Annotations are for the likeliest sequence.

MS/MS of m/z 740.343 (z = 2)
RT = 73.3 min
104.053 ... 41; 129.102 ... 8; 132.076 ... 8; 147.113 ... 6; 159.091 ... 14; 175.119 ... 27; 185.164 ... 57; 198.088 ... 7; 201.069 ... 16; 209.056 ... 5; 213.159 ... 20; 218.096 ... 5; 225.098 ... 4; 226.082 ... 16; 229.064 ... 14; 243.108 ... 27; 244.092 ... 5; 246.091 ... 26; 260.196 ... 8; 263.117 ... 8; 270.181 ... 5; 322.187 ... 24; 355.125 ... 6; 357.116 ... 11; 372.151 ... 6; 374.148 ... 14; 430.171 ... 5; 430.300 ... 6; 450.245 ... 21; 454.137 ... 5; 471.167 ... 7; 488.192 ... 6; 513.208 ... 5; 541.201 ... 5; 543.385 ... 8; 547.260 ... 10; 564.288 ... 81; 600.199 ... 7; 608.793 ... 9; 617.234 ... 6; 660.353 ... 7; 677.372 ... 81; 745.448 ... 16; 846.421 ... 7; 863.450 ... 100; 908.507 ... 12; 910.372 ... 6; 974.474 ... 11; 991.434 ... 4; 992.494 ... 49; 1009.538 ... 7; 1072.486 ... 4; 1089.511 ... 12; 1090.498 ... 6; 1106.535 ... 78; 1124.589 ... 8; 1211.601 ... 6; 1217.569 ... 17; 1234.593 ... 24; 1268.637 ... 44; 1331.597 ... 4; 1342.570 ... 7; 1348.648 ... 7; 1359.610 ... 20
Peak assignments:
175.119  y1
322.187  y2
450.245  y3
564.288  y4
677.372  y5
863.450  y6
992.494  y7
1106.535  y8
1234.593  y9
1348.648  y10
246.091  b2
374.148  b3
488.192  b4
617.234  b5
547.260  y4-NH3
846.421  y6-NH3
974.474  y7-H2O
1089.511  y8-NH3
1217.569  y9-NH3
608.793  y9-H2O++
229.064  b2-NH3
471.167  b4-NH3
218.096  a2
226.082  int. NE-H2O
243.108  int. NQ
244.092  int. NE
372.151  int. QNE
430.171  int. NEW
104.053  immonium M
159.091  immonium W
Best match: MNQNEWLNQFR - confident
Modifications: none; Molecular formula: C64H94N20O19S; Calculated monoisotopic mass: 1478.6725 Da; Cleavages seen: 10 of 10; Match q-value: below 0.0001; From protein: Uncharacterized protein (IGS65_000545, A0AAX1K3T2); Observed mass: 1478.671 Da
Further peaks fit a co-eluting peptide: LVGSDTYSDLAVIK (2+), giving y1 147.113, b2 213.159, y2 260.196, b3 270.181, y4 430.300, y5 543.385, y7 745.448, y8 908.507, y10 1124.589, y12 1268.637

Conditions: The sample was obtained from Streptococcus mutans serotype C. The sample: material: cytoplasmic membrane; medium: Terleckyj defined medium; genotype: sfp deletion. Digestion protease: trypsin. Spectra were acquired on Q Exactive HF.